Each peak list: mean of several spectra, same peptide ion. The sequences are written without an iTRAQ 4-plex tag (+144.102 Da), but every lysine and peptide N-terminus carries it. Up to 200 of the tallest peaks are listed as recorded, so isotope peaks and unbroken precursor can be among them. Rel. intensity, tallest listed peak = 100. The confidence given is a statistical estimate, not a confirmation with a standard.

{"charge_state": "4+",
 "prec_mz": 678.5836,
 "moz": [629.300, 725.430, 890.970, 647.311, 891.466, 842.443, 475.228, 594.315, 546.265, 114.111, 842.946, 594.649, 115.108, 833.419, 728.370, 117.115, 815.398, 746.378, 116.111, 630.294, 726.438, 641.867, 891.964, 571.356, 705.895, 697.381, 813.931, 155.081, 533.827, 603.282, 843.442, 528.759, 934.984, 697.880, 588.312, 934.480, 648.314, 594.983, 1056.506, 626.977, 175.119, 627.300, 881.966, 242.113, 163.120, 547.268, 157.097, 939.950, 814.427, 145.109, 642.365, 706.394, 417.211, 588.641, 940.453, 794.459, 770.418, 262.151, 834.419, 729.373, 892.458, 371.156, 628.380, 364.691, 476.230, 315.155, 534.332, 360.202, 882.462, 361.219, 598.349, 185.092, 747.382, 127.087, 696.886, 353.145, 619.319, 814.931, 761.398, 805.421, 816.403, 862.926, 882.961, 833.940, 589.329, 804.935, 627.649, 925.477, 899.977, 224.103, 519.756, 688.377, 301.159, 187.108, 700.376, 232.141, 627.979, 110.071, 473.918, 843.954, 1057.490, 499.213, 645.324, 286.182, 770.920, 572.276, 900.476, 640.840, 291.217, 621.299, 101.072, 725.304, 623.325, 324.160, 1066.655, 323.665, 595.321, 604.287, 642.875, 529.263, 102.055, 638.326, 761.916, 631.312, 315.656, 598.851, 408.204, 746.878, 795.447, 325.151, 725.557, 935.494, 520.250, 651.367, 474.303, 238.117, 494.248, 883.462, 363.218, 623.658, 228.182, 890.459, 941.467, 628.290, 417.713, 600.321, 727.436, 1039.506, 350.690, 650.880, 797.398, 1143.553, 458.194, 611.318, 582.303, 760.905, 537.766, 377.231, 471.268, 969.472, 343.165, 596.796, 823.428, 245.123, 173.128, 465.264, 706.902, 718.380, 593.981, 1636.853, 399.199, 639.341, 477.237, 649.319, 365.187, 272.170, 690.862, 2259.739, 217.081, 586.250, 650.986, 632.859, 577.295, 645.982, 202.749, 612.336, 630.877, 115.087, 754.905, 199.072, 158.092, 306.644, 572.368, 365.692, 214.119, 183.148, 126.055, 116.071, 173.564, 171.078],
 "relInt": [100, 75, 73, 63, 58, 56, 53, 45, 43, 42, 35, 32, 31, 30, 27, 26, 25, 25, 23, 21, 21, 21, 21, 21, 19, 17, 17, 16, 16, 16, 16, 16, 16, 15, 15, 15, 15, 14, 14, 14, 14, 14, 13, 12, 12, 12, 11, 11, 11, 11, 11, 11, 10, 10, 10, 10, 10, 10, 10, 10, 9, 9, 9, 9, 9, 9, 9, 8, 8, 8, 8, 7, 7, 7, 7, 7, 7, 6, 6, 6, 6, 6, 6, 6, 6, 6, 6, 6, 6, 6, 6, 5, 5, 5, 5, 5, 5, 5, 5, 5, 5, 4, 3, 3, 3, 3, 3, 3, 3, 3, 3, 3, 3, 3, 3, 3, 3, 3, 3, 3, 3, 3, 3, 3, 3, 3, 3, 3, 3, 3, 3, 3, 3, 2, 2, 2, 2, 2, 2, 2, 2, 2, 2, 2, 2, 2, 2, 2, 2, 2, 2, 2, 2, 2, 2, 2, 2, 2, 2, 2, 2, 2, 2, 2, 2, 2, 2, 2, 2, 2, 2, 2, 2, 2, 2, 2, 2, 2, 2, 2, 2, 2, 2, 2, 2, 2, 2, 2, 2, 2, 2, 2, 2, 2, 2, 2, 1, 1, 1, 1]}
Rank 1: SQDATVSPGSEQSEKS(+79.97)PGPIVSR (99%)
Calculated monoisotopic mass: 2710.3055 Da; Matched intensity: 73%; Backbone bonds with an ion: 15 of 22; Species: Mus musculus; Order not shown by the fragments: P8-G9, S10-S16
Matched peaks: imm Q at 101.072 | imm E at 102.055 | reporter ion at 114.111 | reporter ion at 115.108 | reporter ion at 116.111 | reporter ion at 117.115 | internal PG-CO at 127.087 | whole tag at 145.109 | internal PG at 155.081 | internal SP-CO at 157.097 | y(1)-NH3 at 158.092 | y(1) at 175.119 | internal SP at 185.092 | internal VS at 187.108 | internal SE-H2O at 199.072 | internal SE at 217.081 | internal SPG-H2O at 224.103 | b(1) at 232.141 | internal SPG at 242.113 | y(2)-NH3 at 245.123 | y(2) at 262.151 | y(5)++ at 286.182 | b(2) at 360.202 | y(3) at 361.219 | y(7)++ at 363.218 | internal PGSE at 371.156 | y(4) at 474.303 | b(3) at 475.228 | b(3) iso1 at 476.230 | b(3) iso2 at 477.237 | internal PGSEQ at 499.213 | y(9)-H3PO4++ at 533.827 | y(9)-H3PO4++ iso1 at 534.332 | b(4) at 546.265 | b(4) iso1 at 547.268 | y(5) at 571.356 | y(5) iso1 at 572.368 | internal PGSEQS at 586.250 | y(10)-H3PO4++ at 598.349 | y(10)-H3PO4++ iso1 at 598.851 | a(5) at 619.319 | y(16)+++ at 626.977 | y(6) at 628.380 | b(5)-H2O at 629.300 | b(5)-H2O iso1 at 630.294 | y(10)-H2O++ at 638.326 | y(11)-H3PO4++ at 641.867 | y(11)-H3PO4++ iso1 at 642.365 | y(11)-H3PO4++ iso2 at 642.875 | b(5) at 647.311 | b(5) iso1 at 648.314 | b(5) iso2 at 649.319 | y(12)-H3PO4++ at 705.895 | y(12)-H3PO4++ iso1 at 706.394 | y(12)-H3PO4++ iso2 at 706.902 | a(6) at 718.380 | y(7) at 725.430 | y(7) iso1 at 726.438 | y(7) iso2 at 727.436 | b(6)-H2O at 728.370 | b(6)-H2O iso1 at 729.373 | b(6) at 746.378 | b(6) iso1 at 747.382 | y(13)-H3PO4++ at 770.418 | y(13)-H3PO4++ iso1 at 770.920 | y(8)-H3PO4 at 794.459 | a(7) at 805.421 | y(14)-H3PO4++ at 813.931 | y(14)-H3PO4++ iso1 at 814.427 | y(14)-H3PO4++ iso2 at 814.931 | b(7)-H2O at 815.398 | b(7)-H2O iso1 at 816.403 | b(7) at 833.419 | b(7) iso1 at 834.419 | y(15)-H3PO4++ at 842.443 | y(15)-H3PO4++ iso1 at 842.946 | y(15)-H3PO4++ iso2 at 843.442 | y(15)-H3PO4++ iso3 at 843.954 | y(14)++ at 862.926 | y(16)-H3PO4++ at 890.970 | y(16)-H3PO4++ iso1 at 891.466 | y(16)-H3PO4++ iso2 at 891.964 | y(16)-H3PO4++ iso3 at 892.458 | y(17)-H3PO4++ at 934.480 | y(17)-H3PO4++ iso1 at 934.984 | y(17)-H3PO4++ iso2 at 935.494 | y(16)++ at 939.950 | y(16)++ iso1 at 940.453 | b(9)-H2O at 969.472 | b(10)-H2O at 1056.506 | b(10)-NH3 at 1057.490 | y(9)-H3PO4 at 1066.655

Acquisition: In terms of species, the sample is from Mus musculus. Tandem mass spectra were obtained by HCD.